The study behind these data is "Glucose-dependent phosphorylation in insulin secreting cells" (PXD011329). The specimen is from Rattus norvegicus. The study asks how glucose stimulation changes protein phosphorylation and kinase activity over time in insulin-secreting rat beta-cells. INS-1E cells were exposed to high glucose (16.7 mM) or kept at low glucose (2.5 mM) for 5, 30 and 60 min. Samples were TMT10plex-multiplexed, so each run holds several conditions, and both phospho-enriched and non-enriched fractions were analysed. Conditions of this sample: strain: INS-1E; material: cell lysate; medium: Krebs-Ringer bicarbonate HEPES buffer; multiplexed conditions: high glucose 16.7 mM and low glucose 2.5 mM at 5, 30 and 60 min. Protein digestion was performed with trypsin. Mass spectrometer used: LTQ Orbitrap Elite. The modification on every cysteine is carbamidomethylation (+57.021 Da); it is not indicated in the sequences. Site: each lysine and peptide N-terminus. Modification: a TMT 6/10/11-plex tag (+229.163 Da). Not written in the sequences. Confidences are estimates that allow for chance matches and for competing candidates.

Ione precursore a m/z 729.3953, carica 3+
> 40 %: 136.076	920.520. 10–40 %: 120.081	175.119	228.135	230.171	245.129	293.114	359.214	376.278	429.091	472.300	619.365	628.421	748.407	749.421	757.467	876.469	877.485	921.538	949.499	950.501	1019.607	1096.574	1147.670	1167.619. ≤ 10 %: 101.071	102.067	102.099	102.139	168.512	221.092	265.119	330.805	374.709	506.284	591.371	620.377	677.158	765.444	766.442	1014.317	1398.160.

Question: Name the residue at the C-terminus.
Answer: Arginine (R)

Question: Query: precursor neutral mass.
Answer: The m/z less the proton mass (1.00728), all multiplied by 3, is 2185.164 Da.

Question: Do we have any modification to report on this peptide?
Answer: None to report.

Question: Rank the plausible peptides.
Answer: ELFEQYGAVYEINILR
P(correct): 99%

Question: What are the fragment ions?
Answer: 101.071 -> imm Q, 120.081 -> imm F, 136.076 -> imm Y, 175.119 -> y1, 221.092 -> internal YG, 228.135 -> internal IN, 230.171 -> tag ion, 265.119 -> internal YE-CO, 293.114 -> internal YE, 359.214 -> b1, 472.300 -> b2, 591.371 -> a3, 619.365 -> b3, 628.421 -> y5, 748.407 -> b4, 757.467 -> y6, 876.469 -> b5, 920.520 -> y7, 1019.607 -> y8, 1147.670 -> y10